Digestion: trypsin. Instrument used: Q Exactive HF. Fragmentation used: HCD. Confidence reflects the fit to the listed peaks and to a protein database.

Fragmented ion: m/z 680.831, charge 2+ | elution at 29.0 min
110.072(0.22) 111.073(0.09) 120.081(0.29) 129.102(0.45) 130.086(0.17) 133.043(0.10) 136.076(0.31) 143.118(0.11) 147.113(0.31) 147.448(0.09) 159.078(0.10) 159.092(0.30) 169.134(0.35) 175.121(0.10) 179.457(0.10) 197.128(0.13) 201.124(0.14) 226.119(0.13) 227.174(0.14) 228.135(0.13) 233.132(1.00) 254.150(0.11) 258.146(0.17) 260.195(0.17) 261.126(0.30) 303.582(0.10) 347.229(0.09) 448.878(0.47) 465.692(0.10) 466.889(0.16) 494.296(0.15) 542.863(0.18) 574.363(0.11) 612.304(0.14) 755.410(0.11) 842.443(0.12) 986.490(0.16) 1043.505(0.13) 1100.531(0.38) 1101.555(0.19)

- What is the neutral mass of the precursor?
  1359.647 Da [(m/z − 1.00728) × 2].

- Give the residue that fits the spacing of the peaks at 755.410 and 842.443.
  For a gap of 87.033, the match is serine (S), with residue mass 87.032.

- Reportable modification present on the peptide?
  Yes. The peptide carries the following: oxidation on M1.

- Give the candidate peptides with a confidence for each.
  {"M[Oxidation]LGGGSSGGFFSLK": "confident, 99%"}

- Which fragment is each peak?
  y1	147.113
y2	260.195
y3	347.229
y4	494.296
y7	755.410
y8	842.443
y10	986.490
y11	1043.505
y12	1100.531
b2	261.126
y1-H2O	129.102
y1-NH3	130.086
b2-CH4SO	197.128
b3-CH4SO	254.150
a2	233.132
int(SL)	201.124
int(LGG)	228.135
imm F	120.081

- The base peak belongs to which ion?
  The ion a2 accounts for m/z 233.132: the first 2 residues (ML), charge 1+, minus CO.